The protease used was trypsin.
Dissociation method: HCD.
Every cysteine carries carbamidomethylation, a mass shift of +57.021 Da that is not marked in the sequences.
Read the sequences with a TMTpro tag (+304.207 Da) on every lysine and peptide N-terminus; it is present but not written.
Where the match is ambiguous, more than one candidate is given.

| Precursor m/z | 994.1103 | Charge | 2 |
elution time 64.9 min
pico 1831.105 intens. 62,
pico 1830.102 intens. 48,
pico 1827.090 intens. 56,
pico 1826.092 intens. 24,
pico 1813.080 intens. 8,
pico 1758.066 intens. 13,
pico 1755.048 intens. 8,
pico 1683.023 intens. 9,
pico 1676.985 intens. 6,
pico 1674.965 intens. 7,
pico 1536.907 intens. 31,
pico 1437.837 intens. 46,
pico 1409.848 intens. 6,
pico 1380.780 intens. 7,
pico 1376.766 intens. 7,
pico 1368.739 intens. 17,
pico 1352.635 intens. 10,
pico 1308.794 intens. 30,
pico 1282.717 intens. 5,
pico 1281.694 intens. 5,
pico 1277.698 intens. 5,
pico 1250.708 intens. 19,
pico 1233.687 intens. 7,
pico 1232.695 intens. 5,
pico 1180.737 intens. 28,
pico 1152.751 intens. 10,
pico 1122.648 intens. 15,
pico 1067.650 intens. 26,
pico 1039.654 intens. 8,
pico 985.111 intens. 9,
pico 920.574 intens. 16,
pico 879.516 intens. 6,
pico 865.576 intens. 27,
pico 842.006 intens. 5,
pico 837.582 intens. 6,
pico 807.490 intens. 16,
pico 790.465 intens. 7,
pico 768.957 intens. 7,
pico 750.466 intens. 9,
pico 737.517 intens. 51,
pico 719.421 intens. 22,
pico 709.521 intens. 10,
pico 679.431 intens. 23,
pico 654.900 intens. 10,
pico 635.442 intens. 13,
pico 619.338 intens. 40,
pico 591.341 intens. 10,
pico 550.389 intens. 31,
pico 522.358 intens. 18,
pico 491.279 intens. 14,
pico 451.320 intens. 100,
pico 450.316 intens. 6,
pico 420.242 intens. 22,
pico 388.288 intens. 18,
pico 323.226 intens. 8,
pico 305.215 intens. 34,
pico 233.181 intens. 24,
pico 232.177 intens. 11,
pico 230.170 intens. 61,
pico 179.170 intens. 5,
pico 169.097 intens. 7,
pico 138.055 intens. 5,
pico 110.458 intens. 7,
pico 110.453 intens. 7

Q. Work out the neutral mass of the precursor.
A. 1986.206 Da, i.e. (m/z − 1.00728) × 2.

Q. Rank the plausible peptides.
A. KQW(ox)LQEVK (fairly high, 90%)

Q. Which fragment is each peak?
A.
ion	m/z
cleaved tag	305.215
y(1)	451.320
y(2)	550.389
b(5)^2	654.900
y(3)	679.431
a(1)	709.521
b(6)^2	719.421
b(1)	737.517
b(7)^2	768.957
y(4)-NH3	790.465
y(4)	807.490
a(2)	837.582
b(2)	865.576
y(5)	920.574
parent-H2O^2	985.111
a(3)	1039.654
b(3)	1067.650
y(6)	1122.648
b(4)	1180.737
y(7)-H2O	1232.695
y(7)-NH3	1233.687
y(7)	1250.708
b(5)	1308.794
a(6)	1409.848
b(6)	1437.837
b(7)	1536.907

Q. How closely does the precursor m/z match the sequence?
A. Theoretical m/z = 994.1115, thus error = -1.2 ppm.

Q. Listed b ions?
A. b1, b2, b3, b4, b5, b6 and b7.

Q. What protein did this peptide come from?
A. Aspartate aminotransferase, mitochondrial (GOT2, P00505, Homo sapiens), residues 338 to 345.